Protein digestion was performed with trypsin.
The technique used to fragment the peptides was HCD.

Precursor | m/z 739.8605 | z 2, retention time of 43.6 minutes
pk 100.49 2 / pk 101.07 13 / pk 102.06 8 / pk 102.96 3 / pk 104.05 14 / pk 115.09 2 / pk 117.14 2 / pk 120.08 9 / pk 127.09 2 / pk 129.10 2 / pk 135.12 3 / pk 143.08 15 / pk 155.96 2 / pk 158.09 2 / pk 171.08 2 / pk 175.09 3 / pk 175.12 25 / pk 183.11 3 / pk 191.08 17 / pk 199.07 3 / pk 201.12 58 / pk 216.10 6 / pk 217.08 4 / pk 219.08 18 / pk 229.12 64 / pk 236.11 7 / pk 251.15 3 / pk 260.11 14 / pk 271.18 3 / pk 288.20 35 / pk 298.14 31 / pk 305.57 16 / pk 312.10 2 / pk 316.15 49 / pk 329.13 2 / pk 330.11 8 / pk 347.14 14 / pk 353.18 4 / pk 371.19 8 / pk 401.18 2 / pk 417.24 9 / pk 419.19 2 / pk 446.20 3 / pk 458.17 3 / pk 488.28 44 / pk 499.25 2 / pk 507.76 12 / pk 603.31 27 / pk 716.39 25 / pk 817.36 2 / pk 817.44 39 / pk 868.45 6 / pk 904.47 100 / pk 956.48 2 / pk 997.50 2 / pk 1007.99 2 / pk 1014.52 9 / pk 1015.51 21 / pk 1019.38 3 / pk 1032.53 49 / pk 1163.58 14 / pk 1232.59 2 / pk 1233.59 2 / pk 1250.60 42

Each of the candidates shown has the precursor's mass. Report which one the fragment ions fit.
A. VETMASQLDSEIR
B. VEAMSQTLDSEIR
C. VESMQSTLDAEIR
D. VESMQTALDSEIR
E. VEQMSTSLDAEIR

C, which is VESMQSTLDAEIR. b and y ions that find a matching peak: 5 for A, 5 for B, 13 for C, 9 for D and 9 for E.

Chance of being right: 99%
Annotation:
175.12 → y1
288.20 → y2
417.24 → y3
488.28 → y4
603.31 → y5
716.39 → y6
817.44 → y7
904.47 → y8
1032.53 → y9
1163.58 → y10
1250.60 → y11
229.12 → b2
316.15 → b3
158.09 → y1-NH3
271.18 → y2-NH3
1014.52 → y9-H2O
1015.51 → y9-NH3
507.76 → y9-H2O^2+
1232.59 → y11-H2O
1233.59 → y11-NH3
298.14 → b3-H2O
201.12 → a2
191.08 → SM-CO internal
199.07 → ES-H2O internal
216.10 → QS internal
217.08 → ES internal
219.08 → SM internal
260.11 → MQ internal
329.13 → SMQ-H2O internal
347.14 → SMQ internal
101.07 → immonium Q
102.06 → immonium E
104.05 → immonium M